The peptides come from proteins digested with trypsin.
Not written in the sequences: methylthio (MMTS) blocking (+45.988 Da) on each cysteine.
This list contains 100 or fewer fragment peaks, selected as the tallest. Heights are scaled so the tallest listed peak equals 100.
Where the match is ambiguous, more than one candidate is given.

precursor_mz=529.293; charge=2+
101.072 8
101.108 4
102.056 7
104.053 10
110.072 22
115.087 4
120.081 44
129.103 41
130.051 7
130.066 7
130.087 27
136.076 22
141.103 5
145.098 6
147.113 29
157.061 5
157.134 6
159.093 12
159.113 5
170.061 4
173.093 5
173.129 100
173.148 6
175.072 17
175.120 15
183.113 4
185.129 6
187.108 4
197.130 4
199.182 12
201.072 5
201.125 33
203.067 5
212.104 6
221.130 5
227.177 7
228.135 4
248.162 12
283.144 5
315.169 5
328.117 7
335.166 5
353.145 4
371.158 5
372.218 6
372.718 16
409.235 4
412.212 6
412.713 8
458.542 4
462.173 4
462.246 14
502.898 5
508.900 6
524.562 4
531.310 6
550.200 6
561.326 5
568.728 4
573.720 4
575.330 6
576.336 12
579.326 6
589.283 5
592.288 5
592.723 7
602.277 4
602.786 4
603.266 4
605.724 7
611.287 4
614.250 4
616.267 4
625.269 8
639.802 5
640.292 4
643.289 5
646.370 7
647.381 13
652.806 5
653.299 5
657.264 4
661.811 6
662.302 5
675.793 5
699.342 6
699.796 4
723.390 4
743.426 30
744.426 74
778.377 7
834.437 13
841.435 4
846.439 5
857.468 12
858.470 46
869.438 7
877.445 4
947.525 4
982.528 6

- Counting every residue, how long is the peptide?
  It has 9 residues.

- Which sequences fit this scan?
  SINPAIWTR
Confidence: 0.99
Alternative assignments: none

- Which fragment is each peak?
  159.09 = immonium W, 173.13 = a(2), 175.12 = y(1), 183.11 = b(2)-H2O, 201.13 = b(2), 283.14 = NPA internal, 315.17 = b(3), 372.22 = y(6)(2+), 462.25 = y(3), 575.33 = y(4), 579.33 = b(6)-NH3, 646.37 = y(5), 743.43 = y(6), 857.47 = y(7)